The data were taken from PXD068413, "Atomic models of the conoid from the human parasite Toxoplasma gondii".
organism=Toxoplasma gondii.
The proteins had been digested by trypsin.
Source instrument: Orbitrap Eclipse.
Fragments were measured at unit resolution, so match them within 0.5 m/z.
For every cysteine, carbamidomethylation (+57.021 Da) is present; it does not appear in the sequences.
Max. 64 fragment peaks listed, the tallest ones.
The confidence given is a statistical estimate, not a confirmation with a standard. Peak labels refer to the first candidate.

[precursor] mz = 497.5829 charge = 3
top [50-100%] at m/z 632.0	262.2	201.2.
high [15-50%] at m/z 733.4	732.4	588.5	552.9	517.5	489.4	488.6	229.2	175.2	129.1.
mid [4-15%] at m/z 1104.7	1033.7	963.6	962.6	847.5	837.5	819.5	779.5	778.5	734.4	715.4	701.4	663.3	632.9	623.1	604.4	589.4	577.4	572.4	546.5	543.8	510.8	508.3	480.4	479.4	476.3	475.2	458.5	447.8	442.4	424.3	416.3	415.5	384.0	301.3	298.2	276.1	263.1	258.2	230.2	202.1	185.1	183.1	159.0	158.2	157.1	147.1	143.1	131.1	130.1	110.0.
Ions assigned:
147.1: y1
276.1: y2
475.2: y4
604.4: y5
732.4: y6
847.5: y7
424.3: y7^2+
962.6: y8
1033.7: y9
517.5: y9^2+
1104.7: y10
552.9: y10^2+
588.5: y11^2+
632.0: y12^2+
229.2: b2
129.1: y1-H2O
258.2: y2-H2O
715.4: y6-NH3
623.1: y12-H2O^2+
298.2: b3-H2O
201.2: a2
733.4: y6 iso1
963.6: y8 iso1
Peptide candidates:
* DLSAAADDKEAKEK [secure, 99%]
Mods: none
Chemical formula: C61H103N17O26
Calculated mass: 1489.7260 Da
Mass error: +0.6 ppm
Share of listed intensity explained: 58%
Backbone bonds with an ion: 11 of 13
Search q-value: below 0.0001
Protein match: Uncharacterized protein (TGME49_239300, S8GG84)
Location: 989-1002
Organism: Toxoplasma gondii